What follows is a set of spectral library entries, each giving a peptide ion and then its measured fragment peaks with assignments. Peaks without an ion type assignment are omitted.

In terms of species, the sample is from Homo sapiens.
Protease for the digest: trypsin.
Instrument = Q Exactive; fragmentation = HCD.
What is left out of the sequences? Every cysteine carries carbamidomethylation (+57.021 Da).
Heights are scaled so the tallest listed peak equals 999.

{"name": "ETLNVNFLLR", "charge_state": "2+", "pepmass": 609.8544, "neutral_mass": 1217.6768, "masses": [86.097, 120.082, 662.405, 875.517, 761.468, 213.089, 988.594, 175.120, 102.056, 548.356, 326.174], "heights": [999, 432, 283, 255, 145, 132, 108, 100, 89, 82, 72], "assignment": ["imm L/I", "imm F", "y5", "y7", "y6", "b2-H2O", "y8", "y1", "a1", "y4", "b3-H2O"]}
Confidence: confident

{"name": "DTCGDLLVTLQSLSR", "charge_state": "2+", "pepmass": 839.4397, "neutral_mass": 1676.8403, "masses": [903.538, 804.461, 1016.613, 703.401, 133.044, 1301.735, 590.322, 462.273, 175.121, 262.154], "heights": [999, 889, 690, 300, 294, 280, 226, 223, 217, 209], "assignment": ["y8", "y7", "y9", "y6", "imm C(cam)", "y12", "y5", "y4", "y1", "y2"]}
Confidence: confident